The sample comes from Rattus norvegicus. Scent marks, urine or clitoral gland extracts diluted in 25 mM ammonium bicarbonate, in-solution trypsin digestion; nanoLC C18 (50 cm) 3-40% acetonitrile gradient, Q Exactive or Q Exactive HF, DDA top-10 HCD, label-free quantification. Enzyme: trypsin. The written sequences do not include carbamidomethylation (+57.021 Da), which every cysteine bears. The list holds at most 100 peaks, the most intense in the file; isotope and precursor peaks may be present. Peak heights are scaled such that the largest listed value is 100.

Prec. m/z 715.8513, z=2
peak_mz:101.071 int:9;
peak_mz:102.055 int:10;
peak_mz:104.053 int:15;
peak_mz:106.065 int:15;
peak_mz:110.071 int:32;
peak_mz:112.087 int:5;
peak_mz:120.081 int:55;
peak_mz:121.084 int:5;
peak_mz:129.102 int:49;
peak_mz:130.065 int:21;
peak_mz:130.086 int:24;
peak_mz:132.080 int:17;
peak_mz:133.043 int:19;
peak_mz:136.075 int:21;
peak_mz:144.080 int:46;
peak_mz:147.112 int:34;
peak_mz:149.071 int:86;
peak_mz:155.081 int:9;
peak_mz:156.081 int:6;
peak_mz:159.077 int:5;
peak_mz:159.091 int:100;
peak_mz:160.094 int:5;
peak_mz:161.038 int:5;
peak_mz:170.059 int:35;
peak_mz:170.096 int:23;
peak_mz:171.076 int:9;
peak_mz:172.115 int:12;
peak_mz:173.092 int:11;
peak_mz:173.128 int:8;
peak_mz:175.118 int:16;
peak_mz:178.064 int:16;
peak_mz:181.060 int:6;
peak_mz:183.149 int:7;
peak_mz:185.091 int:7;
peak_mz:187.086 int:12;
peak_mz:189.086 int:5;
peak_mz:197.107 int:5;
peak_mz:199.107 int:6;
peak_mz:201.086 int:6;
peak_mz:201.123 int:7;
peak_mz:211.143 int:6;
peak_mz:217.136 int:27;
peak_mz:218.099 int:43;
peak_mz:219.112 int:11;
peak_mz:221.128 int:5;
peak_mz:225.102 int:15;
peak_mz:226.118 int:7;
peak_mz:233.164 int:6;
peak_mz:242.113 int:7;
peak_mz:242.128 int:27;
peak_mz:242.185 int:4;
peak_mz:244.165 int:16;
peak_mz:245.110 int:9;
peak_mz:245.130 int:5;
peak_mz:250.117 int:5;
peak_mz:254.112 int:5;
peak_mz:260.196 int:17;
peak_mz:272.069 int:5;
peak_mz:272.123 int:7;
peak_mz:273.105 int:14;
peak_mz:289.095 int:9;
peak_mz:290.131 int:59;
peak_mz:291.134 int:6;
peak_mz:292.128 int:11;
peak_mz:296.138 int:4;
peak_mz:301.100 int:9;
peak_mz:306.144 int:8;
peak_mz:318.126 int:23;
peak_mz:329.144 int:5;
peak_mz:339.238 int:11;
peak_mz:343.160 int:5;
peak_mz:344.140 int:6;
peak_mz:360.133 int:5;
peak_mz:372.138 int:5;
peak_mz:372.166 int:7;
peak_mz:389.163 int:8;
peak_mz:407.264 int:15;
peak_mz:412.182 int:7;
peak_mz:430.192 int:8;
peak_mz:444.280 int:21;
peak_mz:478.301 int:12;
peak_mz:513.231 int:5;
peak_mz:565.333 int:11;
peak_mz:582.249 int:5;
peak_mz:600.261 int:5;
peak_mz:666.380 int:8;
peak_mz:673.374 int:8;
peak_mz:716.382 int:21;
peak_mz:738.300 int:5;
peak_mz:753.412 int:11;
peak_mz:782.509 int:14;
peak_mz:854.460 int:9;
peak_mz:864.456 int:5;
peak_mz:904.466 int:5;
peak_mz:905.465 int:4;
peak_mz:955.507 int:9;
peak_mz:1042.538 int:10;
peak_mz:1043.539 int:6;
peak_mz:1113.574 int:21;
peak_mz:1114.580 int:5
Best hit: WMASTTSTSAFLK
Conf.: 99%
PTMs: none; Formula: C64H99N15O20S; Calculated monoisotopic mass: 1429.6912 Da; Precursor error: -2.2 ppm; Matched intensity: 37%; Bond coverage: 11 of 12; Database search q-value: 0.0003; Source protein: Alpha-1B-glycoprotein (A1bg, Q9EPH1); Protein positions: 462-474; Taxon: Rattus norvegicus; Cleavage: one end was not made by the enzyme
Assignments:
- Imm-M, 104.05
- Imm-F, 120.08
- Imm-F isotope, 121.08
- y(1)-H2O, 129.10
- y(1)-NH3, 130.09
- y(1), 147.11
- Imm-W, 159.09
- Imm-W isotope, 160.09
- y(2)-H2O, 242.19
- y(2), 260.20
- a(2), 290.13
- a(2) isotope, 291.13
- internal SAF, 306.14
- b(2), 318.13
- b(3), 389.16
- y(3), 407.26
- y(4), 478.30
- y(5), 565.33
- y(6), 666.38
- y(7), 753.41
- y(8), 854.46
- y(9), 955.51
- y(10), 1042.54
- y(10) isotope, 1043.54
- y(11), 1113.57
- y(11) isotope, 1114.58